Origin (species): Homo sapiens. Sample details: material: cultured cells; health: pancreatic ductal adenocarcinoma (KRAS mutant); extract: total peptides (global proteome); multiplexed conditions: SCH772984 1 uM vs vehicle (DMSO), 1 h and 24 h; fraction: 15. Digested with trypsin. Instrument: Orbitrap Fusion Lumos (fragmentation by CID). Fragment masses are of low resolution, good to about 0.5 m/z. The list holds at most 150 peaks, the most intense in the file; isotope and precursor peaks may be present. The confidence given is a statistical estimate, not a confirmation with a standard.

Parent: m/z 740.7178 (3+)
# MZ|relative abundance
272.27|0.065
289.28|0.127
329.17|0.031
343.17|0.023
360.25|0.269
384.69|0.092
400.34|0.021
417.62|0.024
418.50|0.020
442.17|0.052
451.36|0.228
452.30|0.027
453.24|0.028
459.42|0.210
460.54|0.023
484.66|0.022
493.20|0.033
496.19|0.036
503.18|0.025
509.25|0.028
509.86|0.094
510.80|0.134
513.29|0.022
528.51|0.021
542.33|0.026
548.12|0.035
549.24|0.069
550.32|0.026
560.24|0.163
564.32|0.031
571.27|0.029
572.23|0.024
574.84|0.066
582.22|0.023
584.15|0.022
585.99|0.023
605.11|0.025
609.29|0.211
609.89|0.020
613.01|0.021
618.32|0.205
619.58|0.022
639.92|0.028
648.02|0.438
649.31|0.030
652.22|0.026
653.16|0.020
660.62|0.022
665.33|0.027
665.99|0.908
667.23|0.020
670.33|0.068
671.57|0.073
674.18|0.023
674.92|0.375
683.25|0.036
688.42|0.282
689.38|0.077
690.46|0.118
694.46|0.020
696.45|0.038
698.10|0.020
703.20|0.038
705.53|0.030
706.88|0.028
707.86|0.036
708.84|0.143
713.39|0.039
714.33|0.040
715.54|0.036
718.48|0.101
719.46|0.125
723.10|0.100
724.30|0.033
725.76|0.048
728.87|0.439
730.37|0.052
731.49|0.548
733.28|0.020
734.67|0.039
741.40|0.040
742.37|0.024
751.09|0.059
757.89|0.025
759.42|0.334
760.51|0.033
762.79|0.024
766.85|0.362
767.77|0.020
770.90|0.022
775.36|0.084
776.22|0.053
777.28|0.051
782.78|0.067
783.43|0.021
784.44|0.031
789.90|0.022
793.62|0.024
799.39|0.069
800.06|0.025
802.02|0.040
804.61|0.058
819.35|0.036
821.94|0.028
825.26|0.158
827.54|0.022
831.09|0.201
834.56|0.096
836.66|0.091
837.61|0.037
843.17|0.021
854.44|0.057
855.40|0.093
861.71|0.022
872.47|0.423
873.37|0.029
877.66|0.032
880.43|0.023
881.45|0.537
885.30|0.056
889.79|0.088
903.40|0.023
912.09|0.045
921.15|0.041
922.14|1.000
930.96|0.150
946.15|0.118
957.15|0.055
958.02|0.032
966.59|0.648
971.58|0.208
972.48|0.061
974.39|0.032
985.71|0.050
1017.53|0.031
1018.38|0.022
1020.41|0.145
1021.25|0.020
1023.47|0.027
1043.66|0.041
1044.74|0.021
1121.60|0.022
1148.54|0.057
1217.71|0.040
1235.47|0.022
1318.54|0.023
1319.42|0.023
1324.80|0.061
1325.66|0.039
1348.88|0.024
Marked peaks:
y2+	289.28
y3+	360.25
y4+	459.42
y5+	560.24
y6+	688.42
y7+	759.42
y8+	872.47
y15++	836.66
b2+	549.24
b6+	1020.41
b6++	510.80
b7+	1148.54
b9++	674.92
b10++	731.49
b11++	766.85
b12++	831.09
b13++	881.45
b14++	930.96
b15++	966.59
y5-H2O+	542.33
b8-H2O++	609.29
b9-H2O++	665.99
b14-H2O++	922.14
a3+ or b8++	618.32
y4+ 13C	460.54
b2+ 13C	550.32
y6+ 13C	689.38
y7+ 13C	760.51
y8+ 13C	873.37
b6+ 13C	1021.25
Peptide: (+304.21)-EDPMGWQSLLAQTVANR (0.99)
Modifications: a TMTpro tag on the N-terminus
Theoretical neutral mass: 2219.1329 Da
Intensity explained: 55%
Bonds covered: 10 of 16
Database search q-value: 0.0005
Protein: Anaphase-promoting complex subunit 1 (ANAPC1, Q9H1A4)
Organism: Homo sapiens
Measured neutral mass: 2219.132 Da
Residues whose order the peaks leave open: E1-D2, P3-W6, S8-L9, N16-R17